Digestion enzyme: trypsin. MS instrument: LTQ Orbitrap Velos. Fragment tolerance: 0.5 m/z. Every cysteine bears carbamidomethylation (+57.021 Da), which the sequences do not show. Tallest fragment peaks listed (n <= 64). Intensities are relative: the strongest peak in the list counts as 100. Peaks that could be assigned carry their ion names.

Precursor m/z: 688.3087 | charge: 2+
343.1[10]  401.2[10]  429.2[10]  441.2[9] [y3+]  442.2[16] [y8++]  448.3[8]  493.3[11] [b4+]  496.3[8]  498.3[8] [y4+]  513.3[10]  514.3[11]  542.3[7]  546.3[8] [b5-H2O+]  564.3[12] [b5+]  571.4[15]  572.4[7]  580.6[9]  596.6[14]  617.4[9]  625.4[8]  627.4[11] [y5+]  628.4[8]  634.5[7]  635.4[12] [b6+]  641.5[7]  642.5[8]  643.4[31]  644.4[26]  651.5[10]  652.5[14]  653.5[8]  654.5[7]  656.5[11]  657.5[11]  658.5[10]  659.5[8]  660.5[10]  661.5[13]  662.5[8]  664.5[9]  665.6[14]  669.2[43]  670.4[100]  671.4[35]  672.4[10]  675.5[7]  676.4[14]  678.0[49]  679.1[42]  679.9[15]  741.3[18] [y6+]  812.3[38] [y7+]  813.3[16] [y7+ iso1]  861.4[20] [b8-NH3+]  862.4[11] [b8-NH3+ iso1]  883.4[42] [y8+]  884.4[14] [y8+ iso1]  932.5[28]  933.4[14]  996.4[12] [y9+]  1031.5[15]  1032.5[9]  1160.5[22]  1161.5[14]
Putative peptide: YSELAANEGYMK
Chance of being right: 99%
Competing matches: none
Matched intensity: 25%
Backbone bonds with an ion: 7 of 11
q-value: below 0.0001
Measured neutral mass: 1374.603 Da
Residues the ladder does not order: Y1-E3, Y10-K12